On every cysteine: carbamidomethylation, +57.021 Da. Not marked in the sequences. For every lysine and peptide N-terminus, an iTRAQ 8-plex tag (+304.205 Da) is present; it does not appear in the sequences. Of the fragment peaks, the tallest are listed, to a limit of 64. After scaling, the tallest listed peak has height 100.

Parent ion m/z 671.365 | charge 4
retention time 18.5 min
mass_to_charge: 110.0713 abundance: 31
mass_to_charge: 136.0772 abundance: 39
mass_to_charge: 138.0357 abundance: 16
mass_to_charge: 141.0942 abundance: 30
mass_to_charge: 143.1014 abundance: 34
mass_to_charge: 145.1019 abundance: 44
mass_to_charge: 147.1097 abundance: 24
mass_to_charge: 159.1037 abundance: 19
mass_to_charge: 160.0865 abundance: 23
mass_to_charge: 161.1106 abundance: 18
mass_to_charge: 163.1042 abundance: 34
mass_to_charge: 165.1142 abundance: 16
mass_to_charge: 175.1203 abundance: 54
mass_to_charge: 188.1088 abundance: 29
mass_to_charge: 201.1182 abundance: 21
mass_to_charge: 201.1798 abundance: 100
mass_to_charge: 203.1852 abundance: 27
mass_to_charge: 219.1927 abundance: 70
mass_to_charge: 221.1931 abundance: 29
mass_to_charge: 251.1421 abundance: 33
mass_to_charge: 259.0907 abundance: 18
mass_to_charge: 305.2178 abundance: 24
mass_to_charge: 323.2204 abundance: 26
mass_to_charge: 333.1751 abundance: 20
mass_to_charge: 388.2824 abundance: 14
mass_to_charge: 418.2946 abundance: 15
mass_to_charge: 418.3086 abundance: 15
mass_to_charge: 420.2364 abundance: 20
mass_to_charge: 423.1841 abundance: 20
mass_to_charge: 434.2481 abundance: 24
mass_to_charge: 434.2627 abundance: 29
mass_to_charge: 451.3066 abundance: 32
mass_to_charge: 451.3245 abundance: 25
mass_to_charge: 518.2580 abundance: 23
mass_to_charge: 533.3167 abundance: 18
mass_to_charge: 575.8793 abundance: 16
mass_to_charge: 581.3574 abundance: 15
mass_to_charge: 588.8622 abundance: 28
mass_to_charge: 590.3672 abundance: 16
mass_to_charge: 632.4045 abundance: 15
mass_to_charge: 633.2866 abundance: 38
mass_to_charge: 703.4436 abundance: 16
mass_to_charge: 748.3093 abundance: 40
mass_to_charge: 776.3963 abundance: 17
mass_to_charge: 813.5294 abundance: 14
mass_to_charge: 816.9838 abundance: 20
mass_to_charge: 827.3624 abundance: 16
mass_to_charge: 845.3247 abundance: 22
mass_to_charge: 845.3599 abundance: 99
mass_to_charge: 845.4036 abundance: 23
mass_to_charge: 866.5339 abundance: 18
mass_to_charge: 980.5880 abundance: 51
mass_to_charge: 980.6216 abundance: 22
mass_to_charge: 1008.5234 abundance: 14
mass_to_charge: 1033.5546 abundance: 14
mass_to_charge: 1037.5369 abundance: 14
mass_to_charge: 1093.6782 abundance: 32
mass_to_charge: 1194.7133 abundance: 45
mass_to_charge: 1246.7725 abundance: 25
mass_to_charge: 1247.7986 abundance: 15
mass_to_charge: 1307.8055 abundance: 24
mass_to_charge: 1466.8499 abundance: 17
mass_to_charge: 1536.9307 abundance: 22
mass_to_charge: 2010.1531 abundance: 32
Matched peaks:
ion	m/z
y(7)	845.36
y(1)	175.12
b(3)	980.59
b(5)	1194.71
y(6)	748.31
y(5)	633.29
b(4)	1093.68
b(5)-H2O 2+	588.86
b(6)	1307.81
y(4)	518.26
b(9)	1536.93
y(7) 2+	423.18
y(7)-H2O	827.36
Leading candidate: KQDITITGASTLPN(deam)DEVDR - 98%
Modifications: deamidation on N14
Theoretical neutral mass: 2681.4333 Da
Intensity explained: 28%
Bond coverage: 10 of 18
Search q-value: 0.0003
Precursor neutral mass: 2681.431 Da
Order not shown by the fragments: K1-D3, T7-A9, S10-L12, E16-D18

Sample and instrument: The sample was obtained from Arachis hypogaea. Experimental condition: run type: fraction series; material: shell; extract: high-pH reversed-phase peptide fraction; itraq channels: mixed treatment conditions. Enzymatic digestion was performed using trypsin. Mass spectrometer: TripleTOF 5600.